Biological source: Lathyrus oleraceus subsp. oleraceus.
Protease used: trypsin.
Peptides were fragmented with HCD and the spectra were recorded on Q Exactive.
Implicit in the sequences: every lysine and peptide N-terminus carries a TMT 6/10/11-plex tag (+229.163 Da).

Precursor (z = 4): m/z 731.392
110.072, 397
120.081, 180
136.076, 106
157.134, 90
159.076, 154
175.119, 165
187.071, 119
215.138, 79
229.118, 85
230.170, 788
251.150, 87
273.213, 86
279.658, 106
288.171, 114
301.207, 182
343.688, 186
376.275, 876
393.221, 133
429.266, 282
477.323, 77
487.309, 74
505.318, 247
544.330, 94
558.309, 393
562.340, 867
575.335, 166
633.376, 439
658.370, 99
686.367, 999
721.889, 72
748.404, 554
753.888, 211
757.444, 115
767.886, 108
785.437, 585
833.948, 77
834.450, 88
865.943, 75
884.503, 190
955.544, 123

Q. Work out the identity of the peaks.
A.
y(1) +K: 376.275
y(2) +E: 505.318
y(3) +G: 562.340
y(4) +A: 633.376
y(5) +D: 748.404
b(1) +A: 301.207
b(2) +Q: 429.266
b(3) +E: 558.309
b(4) +Q: 686.367
b(5) +V: 785.437
b(6) +V: 884.503
b(7) +A: 955.544
b(12)^2: 767.886
y(2)-H2O: 487.309
y(3)-H2O: 544.330
b(14)-H2O^2: 865.943
a(1): 273.213
a(4): 658.370
a(5): 757.444
int(GT): 159.076
int(DA): 187.071
int(LT): 215.138
int(ID): 229.118
int(HL): 251.150
immonium H: 110.072
intact tag: 230.170

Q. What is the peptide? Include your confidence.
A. AQEQVVAGTM[Oxidation]HHLTIEAIDAGEK
Posterior probability: 0.98

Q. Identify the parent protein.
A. Cysteine proteinase inhibitor (KIW84_044763, A0A9D4XGY3, Pisum sativum), residues 88 to 110.

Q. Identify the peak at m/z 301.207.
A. m/z: 301.207 | Ion: b(1) | Description: the first residue (A), charge 1+